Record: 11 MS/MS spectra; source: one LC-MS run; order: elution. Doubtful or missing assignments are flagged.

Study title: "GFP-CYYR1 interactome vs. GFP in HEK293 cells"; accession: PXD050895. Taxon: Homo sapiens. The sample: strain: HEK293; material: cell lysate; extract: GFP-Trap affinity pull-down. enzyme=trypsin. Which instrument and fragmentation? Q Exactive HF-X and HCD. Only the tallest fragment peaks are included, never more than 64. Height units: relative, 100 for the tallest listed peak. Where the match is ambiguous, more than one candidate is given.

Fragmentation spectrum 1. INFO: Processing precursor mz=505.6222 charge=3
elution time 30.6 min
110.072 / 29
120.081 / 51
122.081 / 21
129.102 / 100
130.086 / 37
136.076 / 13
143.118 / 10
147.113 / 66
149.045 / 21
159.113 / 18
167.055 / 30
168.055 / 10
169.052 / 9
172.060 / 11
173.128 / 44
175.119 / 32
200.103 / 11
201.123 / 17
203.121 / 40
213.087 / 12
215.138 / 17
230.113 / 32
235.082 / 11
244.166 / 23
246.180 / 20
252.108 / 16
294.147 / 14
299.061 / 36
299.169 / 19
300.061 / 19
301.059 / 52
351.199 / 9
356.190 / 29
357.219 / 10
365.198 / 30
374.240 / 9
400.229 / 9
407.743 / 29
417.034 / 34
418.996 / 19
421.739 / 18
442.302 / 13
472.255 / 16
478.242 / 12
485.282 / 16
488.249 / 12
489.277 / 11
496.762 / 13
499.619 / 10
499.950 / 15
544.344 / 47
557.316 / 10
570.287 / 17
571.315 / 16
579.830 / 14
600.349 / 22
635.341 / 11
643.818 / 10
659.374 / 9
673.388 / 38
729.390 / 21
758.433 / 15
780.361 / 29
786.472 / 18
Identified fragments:
129.102 y1-H2O
130.086 y1-NH3
147.113 y1
173.128 a2
201.123 b2
244.166 y4²⁺
246.180 y2
299.169 int. GLQ
356.190 b6-H2O²⁺
365.198 b6²⁺
374.240 y3
400.229 int. RDK
421.739 b7²⁺
472.255 b4
499.619 precursor-H2O³⁺
499.950 precursor-NH3³⁺
544.344 y5
571.315 b10²⁺
600.349 b5
635.341 b11²⁺
673.388 y6
729.390 b6
786.472 y7
Likeliest peptide: TVRDKELEGLQVK
Certainty: firm
PTMs: none; Matched intensity: 44%

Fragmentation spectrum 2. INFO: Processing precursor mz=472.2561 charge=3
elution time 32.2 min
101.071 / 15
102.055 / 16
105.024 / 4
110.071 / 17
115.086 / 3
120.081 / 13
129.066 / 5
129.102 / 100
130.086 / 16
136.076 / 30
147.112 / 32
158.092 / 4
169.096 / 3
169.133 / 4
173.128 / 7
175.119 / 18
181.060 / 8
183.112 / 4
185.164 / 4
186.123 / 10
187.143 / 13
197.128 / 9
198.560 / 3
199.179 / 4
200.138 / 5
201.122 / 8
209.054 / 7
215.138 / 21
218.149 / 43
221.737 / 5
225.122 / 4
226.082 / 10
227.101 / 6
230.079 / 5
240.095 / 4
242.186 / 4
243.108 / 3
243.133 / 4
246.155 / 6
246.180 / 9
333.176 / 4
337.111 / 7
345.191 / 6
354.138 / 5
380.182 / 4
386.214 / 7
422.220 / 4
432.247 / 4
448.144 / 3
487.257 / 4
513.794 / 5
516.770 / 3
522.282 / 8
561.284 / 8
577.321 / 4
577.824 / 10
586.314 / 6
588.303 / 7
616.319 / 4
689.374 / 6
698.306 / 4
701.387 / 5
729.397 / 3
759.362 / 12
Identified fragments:
101.071 immonium Q
102.055 a1
129.102 y1-H2O
130.086 y1-NH3
147.112 y1
200.138 y2-H2O
201.122 y2-NH3
218.149 y2
226.082 b2-H2O
333.176 y3
345.191 y6²⁺
354.138 b3-H2O
432.247 y4
513.794 y9-NH3²⁺
561.284 y5
577.321 y10-H2O²⁺
577.824 y10-NH3²⁺
689.374 y6
Likeliest peptide: ENQQLIKEVDAK
Certainty: firm
PTMs: none; Matched intensity: 48%

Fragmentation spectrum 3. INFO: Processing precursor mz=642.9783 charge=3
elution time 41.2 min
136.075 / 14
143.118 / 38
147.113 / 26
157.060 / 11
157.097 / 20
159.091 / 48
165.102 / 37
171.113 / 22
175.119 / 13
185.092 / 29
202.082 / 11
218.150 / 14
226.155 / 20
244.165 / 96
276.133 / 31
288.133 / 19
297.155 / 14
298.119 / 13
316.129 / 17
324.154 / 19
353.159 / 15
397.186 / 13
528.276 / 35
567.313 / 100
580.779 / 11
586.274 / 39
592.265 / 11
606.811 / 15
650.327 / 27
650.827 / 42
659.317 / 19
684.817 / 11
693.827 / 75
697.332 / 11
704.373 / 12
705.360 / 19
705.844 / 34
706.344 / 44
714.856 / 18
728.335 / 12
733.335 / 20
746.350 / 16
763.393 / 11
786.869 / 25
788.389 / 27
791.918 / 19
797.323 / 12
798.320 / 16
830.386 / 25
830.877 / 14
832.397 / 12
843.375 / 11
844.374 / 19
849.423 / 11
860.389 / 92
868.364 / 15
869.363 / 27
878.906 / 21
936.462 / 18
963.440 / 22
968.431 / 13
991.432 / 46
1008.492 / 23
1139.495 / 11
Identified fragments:
143.118 a2
147.113 y1
159.091 immonium W
171.113 b2
218.150 y2
580.779 y12²⁺
586.274 y17³⁺
684.817 y14-H2O²⁺
693.827 y14²⁺
786.869 y15²⁺
830.386 y16²⁺
832.397 y9-NH3
849.423 y9
878.906 y17²⁺
936.462 y10
Likeliest peptide: VAPSWPESHSSADSASLAK
Certainty: firm
PTMs: none; Matched intensity: 25%
Probable second peptide in the scan: RLEEMSNMFQSSGVQHHPPEPK (4+), giving y2 244.165, b4 528.276, y5 567.313, b5 659.317, y6 704.373, b6 746.350, b7 860.389, b8 991.432

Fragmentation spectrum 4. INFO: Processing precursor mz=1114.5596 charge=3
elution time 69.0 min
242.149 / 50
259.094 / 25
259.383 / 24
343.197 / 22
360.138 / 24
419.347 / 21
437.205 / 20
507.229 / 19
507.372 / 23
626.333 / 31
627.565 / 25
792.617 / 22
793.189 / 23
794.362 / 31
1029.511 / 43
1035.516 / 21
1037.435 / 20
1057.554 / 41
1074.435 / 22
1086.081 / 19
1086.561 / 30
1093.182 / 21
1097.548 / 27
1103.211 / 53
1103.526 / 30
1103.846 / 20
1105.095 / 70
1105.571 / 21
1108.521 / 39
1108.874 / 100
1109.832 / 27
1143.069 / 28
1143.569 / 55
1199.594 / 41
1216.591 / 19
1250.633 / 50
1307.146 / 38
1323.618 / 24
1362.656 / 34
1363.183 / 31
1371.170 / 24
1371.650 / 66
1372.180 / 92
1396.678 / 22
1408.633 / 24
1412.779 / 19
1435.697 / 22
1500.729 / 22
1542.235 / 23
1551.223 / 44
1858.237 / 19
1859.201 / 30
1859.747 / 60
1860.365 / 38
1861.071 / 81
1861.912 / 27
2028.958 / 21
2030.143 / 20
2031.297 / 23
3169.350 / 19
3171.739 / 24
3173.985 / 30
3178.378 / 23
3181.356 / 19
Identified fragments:
242.149 b2
343.197 b3
360.138 int. TEE
1029.511 y17²⁺
1097.548 b19-H2O²⁺
1108.521 precursor-H2O³⁺
1108.874 precursor-NH3³⁺
1143.069 y19²⁺
1143.569 y19²⁺ 13C
1199.594 y20²⁺
1307.146 y22²⁺
1362.656 y23-NH3²⁺
1371.170 y23²⁺
1371.650 b12
1435.697 y24²⁺
1500.729 b13-H2O
1542.235 y26-NH3²⁺
Likeliest peptide: QLTEEQNTLNISFQQATHQLEEKENQIK
Certainty: good
PTMs: none; Matched intensity: 32%

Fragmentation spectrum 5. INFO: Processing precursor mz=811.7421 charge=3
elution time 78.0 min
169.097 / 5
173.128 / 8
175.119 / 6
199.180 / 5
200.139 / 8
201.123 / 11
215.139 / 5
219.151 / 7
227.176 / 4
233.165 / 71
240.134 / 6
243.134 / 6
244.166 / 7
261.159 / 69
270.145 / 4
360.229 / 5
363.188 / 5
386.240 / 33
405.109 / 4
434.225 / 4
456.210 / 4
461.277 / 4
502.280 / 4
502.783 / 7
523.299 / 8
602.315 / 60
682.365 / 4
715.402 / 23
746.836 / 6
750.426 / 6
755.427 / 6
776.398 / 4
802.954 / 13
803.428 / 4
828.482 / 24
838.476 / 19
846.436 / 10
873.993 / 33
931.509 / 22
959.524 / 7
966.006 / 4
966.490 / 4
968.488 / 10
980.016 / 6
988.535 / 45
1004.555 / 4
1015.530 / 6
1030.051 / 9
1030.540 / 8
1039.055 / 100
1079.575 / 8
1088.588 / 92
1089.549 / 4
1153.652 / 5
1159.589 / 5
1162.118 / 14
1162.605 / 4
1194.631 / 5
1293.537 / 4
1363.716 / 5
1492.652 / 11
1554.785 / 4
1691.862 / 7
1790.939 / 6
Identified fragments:
200.139 b2
363.188 y3
434.225 y4
602.315 y6
715.402 y7
746.836 b14²⁺
828.482 y8
846.436 b8
959.524 b9
1492.652 b14
Likeliest peptide: AKPYEGSILEADCDILIPAASEK
Certainty: good
PTMs: none; Matched intensity: 17%

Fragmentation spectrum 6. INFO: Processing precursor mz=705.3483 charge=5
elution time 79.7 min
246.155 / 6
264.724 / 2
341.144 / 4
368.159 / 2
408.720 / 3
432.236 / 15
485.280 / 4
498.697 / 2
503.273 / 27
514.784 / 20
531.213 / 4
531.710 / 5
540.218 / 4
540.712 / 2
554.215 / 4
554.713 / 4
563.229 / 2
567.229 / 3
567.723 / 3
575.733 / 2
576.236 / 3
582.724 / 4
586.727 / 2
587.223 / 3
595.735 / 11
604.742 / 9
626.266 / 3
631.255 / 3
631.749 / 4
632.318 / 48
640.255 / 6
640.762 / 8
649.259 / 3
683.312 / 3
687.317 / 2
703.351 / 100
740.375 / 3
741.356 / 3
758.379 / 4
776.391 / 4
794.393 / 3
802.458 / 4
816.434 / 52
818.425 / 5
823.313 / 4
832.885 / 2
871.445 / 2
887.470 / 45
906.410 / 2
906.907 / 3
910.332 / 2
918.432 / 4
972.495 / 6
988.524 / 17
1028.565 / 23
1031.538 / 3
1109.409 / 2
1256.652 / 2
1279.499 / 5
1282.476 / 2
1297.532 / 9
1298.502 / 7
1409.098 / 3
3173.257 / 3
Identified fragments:
246.155 y2
341.144 b3-H2O
683.312 y11²⁺
832.885 y14²⁺
906.410 y15²⁺
906.907 y15²⁺ 13C
918.432 y8
Likeliest peptide: ETQVLGKEELQALSGQFDAIYFHPSTFHCAR
Certainty: tentative

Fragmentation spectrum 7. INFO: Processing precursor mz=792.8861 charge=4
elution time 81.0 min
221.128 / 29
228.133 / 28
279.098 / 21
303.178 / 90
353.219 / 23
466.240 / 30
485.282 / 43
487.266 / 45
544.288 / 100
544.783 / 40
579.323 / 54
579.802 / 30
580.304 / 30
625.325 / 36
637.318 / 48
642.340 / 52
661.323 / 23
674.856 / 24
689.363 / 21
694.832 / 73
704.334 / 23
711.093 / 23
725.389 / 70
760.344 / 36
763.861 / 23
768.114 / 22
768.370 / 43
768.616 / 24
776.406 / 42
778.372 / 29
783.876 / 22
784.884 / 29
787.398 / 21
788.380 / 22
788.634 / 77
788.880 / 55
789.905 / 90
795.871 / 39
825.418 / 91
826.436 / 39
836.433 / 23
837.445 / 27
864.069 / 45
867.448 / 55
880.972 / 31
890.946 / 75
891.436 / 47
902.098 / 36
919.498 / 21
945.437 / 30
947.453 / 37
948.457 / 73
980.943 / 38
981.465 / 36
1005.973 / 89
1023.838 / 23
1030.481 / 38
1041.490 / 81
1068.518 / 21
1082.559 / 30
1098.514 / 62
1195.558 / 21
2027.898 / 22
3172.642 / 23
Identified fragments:
228.133 b3
303.178 y3
466.240 b5
487.266 b10²⁺
544.288 b11²⁺
579.323 b6
579.802 b12²⁺
580.304 b12²⁺ 13C
625.325 y11²⁺
637.318 b13²⁺
674.856 y12²⁺
694.832 b14²⁺
725.389 y13²⁺
760.344 b15²⁺
778.372 y21³⁺
788.380 precursor-H2O⁴⁺
788.634 precursor-NH3⁴⁺
788.880 precursor-NH3⁴⁺ 13C
789.905 y14²⁺
795.871 b16²⁺
825.418 y15²⁺
864.069 y24³⁺
890.946 y16²⁺
947.453 y26³⁺
948.457 y17²⁺
1005.973 y18²⁺
1023.838 y29³⁺
1041.490 y19²⁺
1098.514 y20²⁺
1195.558 y22²⁺
Likeliest peptide: VGATHIVTGHNADDMAETVLMNFLRGDAGR
Certainty: firm
PTMs: none; Matched intensity: 61%

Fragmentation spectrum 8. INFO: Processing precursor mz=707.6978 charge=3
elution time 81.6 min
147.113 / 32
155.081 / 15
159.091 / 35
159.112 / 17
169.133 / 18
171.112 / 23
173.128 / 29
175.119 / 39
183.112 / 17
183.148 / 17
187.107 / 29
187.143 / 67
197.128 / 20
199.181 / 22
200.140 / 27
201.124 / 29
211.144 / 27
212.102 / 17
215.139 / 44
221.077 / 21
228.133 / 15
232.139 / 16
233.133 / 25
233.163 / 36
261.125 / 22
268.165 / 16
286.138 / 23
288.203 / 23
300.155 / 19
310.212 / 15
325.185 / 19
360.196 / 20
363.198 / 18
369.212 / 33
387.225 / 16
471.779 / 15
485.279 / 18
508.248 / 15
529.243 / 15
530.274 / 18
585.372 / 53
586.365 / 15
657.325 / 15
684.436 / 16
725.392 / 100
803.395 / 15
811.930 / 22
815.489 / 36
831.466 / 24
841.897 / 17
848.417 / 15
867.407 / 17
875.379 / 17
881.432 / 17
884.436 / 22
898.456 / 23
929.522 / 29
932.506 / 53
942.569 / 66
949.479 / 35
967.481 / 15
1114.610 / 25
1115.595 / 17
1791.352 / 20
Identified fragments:
175.119 y1
233.163 a2
288.203 y2
585.372 y5
684.436 y6
815.489 y7
Likeliest peptide: FIGAVNNM(ox)DQTVMVPSLLR
Certainty: fair
Next best: FIGAVNNMDQTVM(ox)VPSLLR (speculative)
The site of the modification is ambiguous.

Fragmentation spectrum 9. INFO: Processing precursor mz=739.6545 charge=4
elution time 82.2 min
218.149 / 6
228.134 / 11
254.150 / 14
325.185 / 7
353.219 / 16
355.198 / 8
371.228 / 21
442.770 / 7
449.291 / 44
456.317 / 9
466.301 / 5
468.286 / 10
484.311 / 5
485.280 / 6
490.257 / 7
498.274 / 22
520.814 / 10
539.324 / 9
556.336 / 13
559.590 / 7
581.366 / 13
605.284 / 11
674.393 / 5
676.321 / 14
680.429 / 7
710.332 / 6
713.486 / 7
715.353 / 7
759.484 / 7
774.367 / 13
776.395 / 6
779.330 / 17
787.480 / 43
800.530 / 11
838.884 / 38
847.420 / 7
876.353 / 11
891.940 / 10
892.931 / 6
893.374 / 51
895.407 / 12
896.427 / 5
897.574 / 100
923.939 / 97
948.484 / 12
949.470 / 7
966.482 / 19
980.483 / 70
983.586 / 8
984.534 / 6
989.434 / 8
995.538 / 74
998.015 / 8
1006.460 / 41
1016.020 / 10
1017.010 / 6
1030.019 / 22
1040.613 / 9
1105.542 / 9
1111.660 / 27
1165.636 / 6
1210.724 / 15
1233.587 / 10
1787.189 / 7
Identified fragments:
218.149 y2
355.198 int. VPSA
371.228 int. SAVL
449.291 y9²⁺
559.590 b14³⁺
581.366 int. PSAVLI
710.332 b12²⁺
713.486 y7
774.367 b13²⁺
800.530 y8
838.884 b14²⁺
897.574 y9
923.939 b16²⁺
980.483 b17²⁺
989.434 b9-CH4SO
1030.019 b18²⁺
Likeliest peptide: RAFSEADM(ox)ERPLQELGLVPSAVLIVAK
Certainty: good
PTMs: oxidation on M8; Matched intensity: 42%

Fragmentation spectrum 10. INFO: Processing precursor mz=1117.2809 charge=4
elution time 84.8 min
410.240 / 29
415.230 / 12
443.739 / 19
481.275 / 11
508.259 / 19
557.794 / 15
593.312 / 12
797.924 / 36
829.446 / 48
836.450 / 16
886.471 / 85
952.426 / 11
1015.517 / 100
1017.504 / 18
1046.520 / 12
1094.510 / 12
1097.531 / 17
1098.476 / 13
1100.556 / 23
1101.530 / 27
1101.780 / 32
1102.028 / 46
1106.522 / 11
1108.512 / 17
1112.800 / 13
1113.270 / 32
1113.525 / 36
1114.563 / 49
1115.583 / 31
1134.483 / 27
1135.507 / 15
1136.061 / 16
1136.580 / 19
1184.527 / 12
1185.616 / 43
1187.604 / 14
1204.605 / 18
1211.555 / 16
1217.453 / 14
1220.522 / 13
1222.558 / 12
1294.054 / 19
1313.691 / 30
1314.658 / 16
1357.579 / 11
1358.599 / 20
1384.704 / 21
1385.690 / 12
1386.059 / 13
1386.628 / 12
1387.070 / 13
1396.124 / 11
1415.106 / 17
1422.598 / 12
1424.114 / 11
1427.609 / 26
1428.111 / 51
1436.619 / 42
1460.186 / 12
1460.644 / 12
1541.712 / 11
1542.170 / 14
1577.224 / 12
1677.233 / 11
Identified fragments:
410.240 int. PLAQ
415.230 y7²⁺
443.739 y8²⁺
481.275 int. PLAQA
508.259 y9²⁺
557.794 y10²⁺
593.312 y11²⁺
797.924 y15²⁺
829.446 y7
886.471 y8
1015.517 y9
1094.510 b29³⁺
1098.476 b18²⁺
1100.556 y21²⁺
1112.800 precursor-H2O⁴⁺
1114.563 y10
1184.527 b20²⁺
1185.616 y11
1204.605 y23²⁺
1313.691 y12
1357.579 b23²⁺
1384.704 y13
1427.609 b25-H2O²⁺
1428.111 b25-NH3²⁺
1436.619 b25²⁺
1541.712 b27²⁺
1577.224 b28²⁺
Likeliest peptide: EMQENDASM(ox)RDVVFNYLHATAFQGTPLAQAVEGPSENVRK
Certainty: tentative
Next best: EM(ox)QENDASMRDVVFNYLHATAFQGTPLAQAVEGPSENVRK (speculative)
The site of the modification is ambiguous.

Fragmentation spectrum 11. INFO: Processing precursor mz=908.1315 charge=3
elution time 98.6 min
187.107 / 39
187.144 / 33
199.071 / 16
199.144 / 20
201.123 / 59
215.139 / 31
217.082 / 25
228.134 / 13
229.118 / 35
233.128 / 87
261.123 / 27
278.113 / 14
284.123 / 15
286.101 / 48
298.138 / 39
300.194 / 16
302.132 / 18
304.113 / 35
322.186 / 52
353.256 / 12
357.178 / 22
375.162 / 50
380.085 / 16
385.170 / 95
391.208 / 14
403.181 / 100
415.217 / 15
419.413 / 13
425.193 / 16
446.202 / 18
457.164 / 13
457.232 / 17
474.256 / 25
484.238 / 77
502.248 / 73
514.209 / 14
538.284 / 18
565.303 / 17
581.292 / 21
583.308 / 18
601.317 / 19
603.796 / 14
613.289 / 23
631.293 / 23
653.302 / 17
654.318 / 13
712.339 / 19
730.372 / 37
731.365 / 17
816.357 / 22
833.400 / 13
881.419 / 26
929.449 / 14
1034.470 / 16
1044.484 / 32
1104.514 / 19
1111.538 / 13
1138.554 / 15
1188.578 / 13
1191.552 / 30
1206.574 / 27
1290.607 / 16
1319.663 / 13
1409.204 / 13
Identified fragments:
581.292 y4
603.796 b10²⁺
881.419 y7
1044.484 y8
1188.578 b10-H2O
1191.552 y9
1206.574 b10
1290.607 y10
1319.663 b11
Likeliest peptide: VLIKEEEYDSIIVFYNSVFMQR
Certainty: good
PTMs: none; Matched intensity: 11%